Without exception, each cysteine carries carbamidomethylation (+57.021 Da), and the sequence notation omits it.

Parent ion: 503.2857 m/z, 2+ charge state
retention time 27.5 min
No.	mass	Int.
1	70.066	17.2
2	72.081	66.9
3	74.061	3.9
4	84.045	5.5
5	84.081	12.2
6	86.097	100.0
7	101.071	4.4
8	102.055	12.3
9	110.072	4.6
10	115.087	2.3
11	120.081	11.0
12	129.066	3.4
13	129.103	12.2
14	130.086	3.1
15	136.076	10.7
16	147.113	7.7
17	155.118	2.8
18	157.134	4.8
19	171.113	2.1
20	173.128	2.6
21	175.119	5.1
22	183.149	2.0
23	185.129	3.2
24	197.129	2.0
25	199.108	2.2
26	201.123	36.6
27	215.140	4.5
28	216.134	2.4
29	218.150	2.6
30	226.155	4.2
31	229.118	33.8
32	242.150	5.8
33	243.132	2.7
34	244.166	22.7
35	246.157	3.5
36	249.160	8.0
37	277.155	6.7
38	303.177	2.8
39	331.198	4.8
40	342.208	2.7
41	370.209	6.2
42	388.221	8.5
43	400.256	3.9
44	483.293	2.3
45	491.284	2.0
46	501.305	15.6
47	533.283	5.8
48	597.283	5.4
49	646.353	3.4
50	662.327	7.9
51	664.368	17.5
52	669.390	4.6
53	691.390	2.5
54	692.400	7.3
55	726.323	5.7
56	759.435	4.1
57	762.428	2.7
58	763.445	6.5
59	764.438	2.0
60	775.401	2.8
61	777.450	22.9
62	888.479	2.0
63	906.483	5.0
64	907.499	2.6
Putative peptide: VEIYLGSPK
Probability: 99%
Share of listed intensity explained: 78%
Backbone bonds with an ion: 8 of 8
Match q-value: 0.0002
Protein: 3-isopropylmalate dehydratase large subunit (leuC, B0MIU0)
Protein positions: 391-399
Species: Anaerostipes caccae
Observed mass: 1004.557 Da
Residues the ladder does not order: none
Peak assignments:
| m/z | ion |
|---|---|
| 70.066 | immonium P |
| 72.081 | immonium V |
| 84.045 | immonium E-H2O |
| 84.081 | immonium K-NH3 |
| 86.097 | immonium L/I |
| 102.055 | immonium E |
| 129.103 | y1-H2O |
| 130.086 | y1-NH3 |
| 136.076 | immonium Y |
| 147.113 | y1 |
| 171.113 | internal LG |
| 201.123 | a2 |
| 215.140 | internal EI-CO |
| 226.155 | y2-H2O |
| 229.118 | b2 |
| 242.150 | y5-H2O^2 |
| 243.132 | internal EI |
| 244.166 | y2 |
| 249.160 | internal IY-CO |
| 277.155 | internal IY |
| 331.198 | y3 |
| 370.209 | y4-H2O |
| 388.221 | y4 |
| 483.293 | y5-H2O |
| 501.305 | y5 |
| 646.353 | y6-H2O |
| 664.368 | y6 |
| 759.435 | y7-H2O |
| 777.450 | y7 |
| 888.479 | y8-H2O |
| 906.483 | y8 |

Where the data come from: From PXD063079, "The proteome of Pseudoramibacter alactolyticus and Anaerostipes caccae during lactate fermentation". Organisms in this study: Anaerostipes caccae and Pseudoramibacter alactolyticus. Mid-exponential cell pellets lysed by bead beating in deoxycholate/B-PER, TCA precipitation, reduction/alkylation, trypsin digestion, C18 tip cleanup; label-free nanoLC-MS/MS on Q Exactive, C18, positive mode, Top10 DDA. Conditions of this sample: material: cells; time: mid-exponential phase. Proteins were digested with trypsin. Instrument: Q Exactive; fragmentation: HCD.